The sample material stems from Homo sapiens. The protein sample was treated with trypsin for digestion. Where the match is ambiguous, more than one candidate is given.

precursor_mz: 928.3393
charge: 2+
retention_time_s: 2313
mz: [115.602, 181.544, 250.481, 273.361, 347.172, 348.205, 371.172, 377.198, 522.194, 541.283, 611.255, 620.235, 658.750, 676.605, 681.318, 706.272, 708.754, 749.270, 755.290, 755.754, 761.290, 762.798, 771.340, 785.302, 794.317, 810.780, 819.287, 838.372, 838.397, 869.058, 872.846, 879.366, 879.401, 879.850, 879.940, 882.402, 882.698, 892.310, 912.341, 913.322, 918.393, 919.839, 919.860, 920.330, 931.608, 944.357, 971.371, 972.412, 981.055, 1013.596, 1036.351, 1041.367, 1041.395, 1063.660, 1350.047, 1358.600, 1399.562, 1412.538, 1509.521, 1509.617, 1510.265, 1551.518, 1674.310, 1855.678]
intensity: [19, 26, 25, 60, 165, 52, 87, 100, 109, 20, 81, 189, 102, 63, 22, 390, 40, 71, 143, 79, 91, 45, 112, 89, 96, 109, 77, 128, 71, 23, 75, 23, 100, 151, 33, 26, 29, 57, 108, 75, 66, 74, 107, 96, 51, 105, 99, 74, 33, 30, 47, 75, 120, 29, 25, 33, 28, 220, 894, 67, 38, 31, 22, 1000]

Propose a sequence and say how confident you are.
- FAQPGS(ph)FEYEY(ph)AMR	99%

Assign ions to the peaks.
- 377.198: y3
- 749.270: y5
- 912.341: y6
- 1509.521: y11
- 819.287: y12^2+
- 347.172: b3
- 944.357: b8
- 706.272: y11-H3PO4^2+
- 810.780: y12-NH3^2+
- 879.366: precursor-H3PO4^2+
- 919.839: precursor-NH3^2+
- 1855.678: precursor

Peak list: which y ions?
y3, y5, y6, y11 and y12.

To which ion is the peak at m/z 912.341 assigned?
The peak at m/z 912.341 belongs to y6, i.e. the last 6 residues (YEYAMR), charge 1+.

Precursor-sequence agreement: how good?
The calculated m/z comes out at 928.3436, for an error of -4.6 ppm.

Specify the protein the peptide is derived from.
Non-POU domain-containing octamer-binding protein (NONO, Q15233), residues 257 to 270.